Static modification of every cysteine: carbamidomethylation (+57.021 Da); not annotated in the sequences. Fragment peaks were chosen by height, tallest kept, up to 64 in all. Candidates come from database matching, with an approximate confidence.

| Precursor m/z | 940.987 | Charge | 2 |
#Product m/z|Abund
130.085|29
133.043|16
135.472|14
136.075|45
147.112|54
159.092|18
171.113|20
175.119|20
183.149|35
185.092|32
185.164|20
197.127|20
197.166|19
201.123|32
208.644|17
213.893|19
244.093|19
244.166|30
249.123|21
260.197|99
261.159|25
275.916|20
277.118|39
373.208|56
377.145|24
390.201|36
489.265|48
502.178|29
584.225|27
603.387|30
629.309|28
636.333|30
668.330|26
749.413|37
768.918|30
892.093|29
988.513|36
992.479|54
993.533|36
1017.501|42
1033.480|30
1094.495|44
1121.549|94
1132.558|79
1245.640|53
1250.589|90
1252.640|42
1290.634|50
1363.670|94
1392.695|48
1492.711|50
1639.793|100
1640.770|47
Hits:
1) KLFELEEQDLFNDLK - 99%
Mods: none
Formula: C86H133N19O28
Theoretical neutral mass: 1879.9567 Da
Matched intensity: 53%
Backbone bonds with an ion: 10 of 14
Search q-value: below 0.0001
Source protein: EHD1 (MEDL_68841, A0A8S3VHX9)
Species: Mytilus edulis
Fragment matches: y1-NH3+ 130.09, y1+ 147.11, internal QD 244.09, internal FE-CO 249.12, y2+ 260.20, internal LF 261.16, internal FE 277.12, internal FND 377.15, internal LFE 390.20, y4+ 489.27, internal EEQD 502.18, y5+ 636.33, y6+ 749.41, y9+ 1121.55, b9+ 1132.56, b10+ 1245.64, y10+ 1250.59, y11+ 1363.67, b11+ 1392.70, y12+ 1492.71, y13+ 1639.79

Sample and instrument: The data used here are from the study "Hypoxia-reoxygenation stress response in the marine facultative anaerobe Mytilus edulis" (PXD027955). The analysed material came from Mytilus edulis. Conditions of this sample: material: digestive gland mitochondria; extract: phosphoprotein enrichment; treatment: normoxic control. Digestion protease: trypsin. The experiment used Q Exactive as its mass spectrometer.